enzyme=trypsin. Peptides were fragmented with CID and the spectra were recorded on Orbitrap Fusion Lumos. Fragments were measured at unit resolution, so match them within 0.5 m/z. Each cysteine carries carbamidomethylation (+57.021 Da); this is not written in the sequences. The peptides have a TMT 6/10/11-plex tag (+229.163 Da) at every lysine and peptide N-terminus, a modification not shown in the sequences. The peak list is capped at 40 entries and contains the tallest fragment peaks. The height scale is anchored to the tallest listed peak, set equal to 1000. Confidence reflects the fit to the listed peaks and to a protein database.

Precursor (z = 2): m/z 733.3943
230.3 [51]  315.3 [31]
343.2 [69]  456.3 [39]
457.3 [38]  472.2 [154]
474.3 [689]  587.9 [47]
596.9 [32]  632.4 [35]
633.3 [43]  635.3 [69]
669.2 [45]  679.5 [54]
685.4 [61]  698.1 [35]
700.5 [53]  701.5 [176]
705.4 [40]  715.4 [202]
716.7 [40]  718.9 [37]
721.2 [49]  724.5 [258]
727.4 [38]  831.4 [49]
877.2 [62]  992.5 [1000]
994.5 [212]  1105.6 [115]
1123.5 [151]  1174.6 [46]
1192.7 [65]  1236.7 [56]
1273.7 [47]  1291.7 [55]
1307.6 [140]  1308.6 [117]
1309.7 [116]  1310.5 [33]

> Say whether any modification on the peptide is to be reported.
No, there is none to report.

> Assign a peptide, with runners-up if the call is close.
LEYNQDLSVR, 0.99

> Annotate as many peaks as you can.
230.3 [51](none)  315.3 [31](a1)
343.2 [69](none)  456.3 [39](y4-18)
457.3 [38](none)  472.2 [154](b2)
474.3 [689](y4)  587.9 [47](none)
596.9 [32](none)  632.4 [35](none)
633.3 [43](none)  635.3 [69](b3)
669.2 [45](none)  679.5 [54](none)
685.4 [61](none)  698.1 [35](none)
700.5 [53](y6-17)  701.5 [176](none)
705.4 [40](none)  715.4 [202](none)
716.7 [40](none)  718.9 [37](none)
721.2 [49](none)  724.5 [258](prec-18^2+)
727.4 [38](none)  831.4 [49](y7)
877.2 [62](none)  992.5 [1000](b6)
994.5 [212](y8)  1105.6 [115](b7)
1123.5 [151](y9)  1174.6 [46](b8-18)
1192.7 [65](b8)  1236.7 [56](none)
1273.7 [47](b9-18)  1291.7 [55](b9)
1307.6 [140](none)  1308.6 [117](none)
1309.7 [116](none)  1310.5 [33](none)

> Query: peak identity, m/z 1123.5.
Ion: y9. m/z: 1123.5. Corresponds to the last 9 residues (EYNQDLSVR), charge 1+.

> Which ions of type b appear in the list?
b2, b3, b6, b7, b8 and b9.

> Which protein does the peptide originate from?
Sorting nexin (Snx6, F7FPM8), residues 175 to 184.